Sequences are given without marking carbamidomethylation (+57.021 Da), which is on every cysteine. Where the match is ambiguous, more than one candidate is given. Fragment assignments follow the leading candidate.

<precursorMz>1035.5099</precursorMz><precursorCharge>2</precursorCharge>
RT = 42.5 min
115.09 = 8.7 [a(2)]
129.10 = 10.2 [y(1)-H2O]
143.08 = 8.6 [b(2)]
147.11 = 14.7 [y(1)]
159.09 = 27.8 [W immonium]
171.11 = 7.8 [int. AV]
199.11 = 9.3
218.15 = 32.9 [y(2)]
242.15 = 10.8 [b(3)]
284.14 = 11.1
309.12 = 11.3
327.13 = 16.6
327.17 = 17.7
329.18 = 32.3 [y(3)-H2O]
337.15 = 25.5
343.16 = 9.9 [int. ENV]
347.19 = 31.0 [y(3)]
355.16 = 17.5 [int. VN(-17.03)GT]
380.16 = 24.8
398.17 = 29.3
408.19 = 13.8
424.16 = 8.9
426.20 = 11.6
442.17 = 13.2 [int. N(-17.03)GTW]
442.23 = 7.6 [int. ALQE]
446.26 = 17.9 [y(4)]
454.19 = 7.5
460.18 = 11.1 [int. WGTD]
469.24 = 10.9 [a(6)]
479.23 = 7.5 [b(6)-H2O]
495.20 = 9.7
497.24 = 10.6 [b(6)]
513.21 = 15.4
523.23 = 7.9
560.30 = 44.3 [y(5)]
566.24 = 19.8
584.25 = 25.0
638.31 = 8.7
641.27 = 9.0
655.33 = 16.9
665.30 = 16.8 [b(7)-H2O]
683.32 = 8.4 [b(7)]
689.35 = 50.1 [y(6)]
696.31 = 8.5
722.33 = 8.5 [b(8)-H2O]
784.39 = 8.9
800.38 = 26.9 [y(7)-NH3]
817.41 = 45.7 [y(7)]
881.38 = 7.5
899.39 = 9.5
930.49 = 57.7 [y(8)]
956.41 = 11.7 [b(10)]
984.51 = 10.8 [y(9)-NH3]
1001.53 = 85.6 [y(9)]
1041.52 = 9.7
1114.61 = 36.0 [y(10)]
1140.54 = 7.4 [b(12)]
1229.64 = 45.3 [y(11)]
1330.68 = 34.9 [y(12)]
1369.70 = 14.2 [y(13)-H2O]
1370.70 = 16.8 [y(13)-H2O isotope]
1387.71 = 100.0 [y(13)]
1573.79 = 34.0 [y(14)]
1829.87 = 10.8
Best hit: AAVN(-17.03)GTWGTDIALQENVEAK
Posterior probability: 0.70
Measured neutral mass: 2069.005 Da

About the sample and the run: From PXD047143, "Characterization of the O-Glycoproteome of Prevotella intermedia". Organism: Prevotella intermedia ATCC 25611 = DSM 20706. Experimental condition: strain: ATCC 25611. Digestion protease: trypsin. Note that the instrument was Orbitrap Fusion Lumos.